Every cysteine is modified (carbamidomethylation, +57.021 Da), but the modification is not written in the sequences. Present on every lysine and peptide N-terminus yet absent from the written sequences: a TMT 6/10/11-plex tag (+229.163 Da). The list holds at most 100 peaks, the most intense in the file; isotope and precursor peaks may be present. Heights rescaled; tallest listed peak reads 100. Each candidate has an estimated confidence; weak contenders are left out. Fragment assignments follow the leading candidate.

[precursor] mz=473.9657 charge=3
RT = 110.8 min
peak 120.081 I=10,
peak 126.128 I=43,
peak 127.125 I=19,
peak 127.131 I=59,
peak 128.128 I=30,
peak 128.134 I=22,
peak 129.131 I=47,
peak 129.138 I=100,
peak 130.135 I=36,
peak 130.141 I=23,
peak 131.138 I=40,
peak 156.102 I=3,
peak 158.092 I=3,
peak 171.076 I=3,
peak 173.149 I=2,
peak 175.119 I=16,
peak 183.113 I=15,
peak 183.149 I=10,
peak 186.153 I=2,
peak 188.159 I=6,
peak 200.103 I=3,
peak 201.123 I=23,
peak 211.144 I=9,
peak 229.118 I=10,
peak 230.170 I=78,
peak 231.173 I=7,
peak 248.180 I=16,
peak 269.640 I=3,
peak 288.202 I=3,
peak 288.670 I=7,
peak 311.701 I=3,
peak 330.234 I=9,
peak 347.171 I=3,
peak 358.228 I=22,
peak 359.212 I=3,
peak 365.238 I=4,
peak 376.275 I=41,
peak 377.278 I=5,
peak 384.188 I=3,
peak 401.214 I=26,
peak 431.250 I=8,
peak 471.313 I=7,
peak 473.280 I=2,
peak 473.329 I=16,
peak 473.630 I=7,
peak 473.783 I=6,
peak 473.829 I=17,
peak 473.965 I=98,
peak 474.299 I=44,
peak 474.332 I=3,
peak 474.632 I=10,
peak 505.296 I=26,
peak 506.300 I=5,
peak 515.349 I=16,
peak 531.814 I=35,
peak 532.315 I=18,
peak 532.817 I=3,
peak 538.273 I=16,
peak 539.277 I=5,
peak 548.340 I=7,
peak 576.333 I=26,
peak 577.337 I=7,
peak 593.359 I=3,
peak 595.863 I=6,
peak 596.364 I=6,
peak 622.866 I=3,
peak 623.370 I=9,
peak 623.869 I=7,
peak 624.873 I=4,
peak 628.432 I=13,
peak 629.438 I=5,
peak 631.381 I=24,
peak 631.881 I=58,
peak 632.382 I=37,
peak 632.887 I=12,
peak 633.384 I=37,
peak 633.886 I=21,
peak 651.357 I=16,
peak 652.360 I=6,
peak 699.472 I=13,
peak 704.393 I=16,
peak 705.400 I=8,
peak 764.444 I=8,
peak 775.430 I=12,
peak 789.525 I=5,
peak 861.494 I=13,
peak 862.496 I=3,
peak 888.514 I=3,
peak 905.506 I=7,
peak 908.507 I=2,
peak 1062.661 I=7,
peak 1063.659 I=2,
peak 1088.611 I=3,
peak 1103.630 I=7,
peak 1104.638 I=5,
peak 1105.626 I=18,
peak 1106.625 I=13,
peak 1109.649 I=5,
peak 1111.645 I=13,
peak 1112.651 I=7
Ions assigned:
  376.28 y(1)
  1062.66 y(7)
  358.23 b(1)
  505.30 b(2)
  576.33 b(3)
  704.39 b(4)
  775.43 b(5)
  888.51 b(6)
  515.35 y(2)-17
  628.43 y(3)-17
  699.47 y(4)-17
  330.23 a(1)
  548.34 a(3)
  473.97 p^3+
  347.17 FAQ internal
  120.08 imm. F
  230.17 cleaved tag
  126.13 tag reporter
  127.13 tag reporter
  127.13 tag reporter
  128.13 tag reporter
  128.13 tag reporter
  129.13 tag reporter
  129.14 tag reporter
  130.14 tag reporter
  130.14 tag reporter
  131.14 tag reporter
  231.17 cleaved tag iso1
  377.28 y(1) iso1
  474.30 p^3+ iso1
  474.63 p^3+ iso2
  506.30 b(2) iso1
  577.34 b(3) iso1
  629.44 y(3)-17 iso1
  705.40 b(4) iso1
  1063.66 y(7) iso1
Sequences that fit: {"QFAQALRK": "99%"}
Modifications: only the fixed ones; Calculated monoisotopic mass: 1418.8764 Da; Mass error: -0.8 ppm; Bonds covered: 7 of 7; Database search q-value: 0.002; Source protein: 6-phosphofructo-2-kinase/fructose-2,6-bisphosphatase 2 (PFKFB2, O60825); Location: 280-287; Taxon: Homo sapiens; Neutral mass: 1418.875 Da; Order not fixed by the main ion series: none

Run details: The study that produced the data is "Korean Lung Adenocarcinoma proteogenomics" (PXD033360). The specimen is from Homo sapiens. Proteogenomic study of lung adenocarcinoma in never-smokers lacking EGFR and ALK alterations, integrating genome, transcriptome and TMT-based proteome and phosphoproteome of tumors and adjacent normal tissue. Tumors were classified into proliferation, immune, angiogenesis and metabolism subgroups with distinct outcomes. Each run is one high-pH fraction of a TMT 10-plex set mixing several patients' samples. Digestion protease: trypsin. Recorded with HCD fragmentation (instrument: Q Exactive).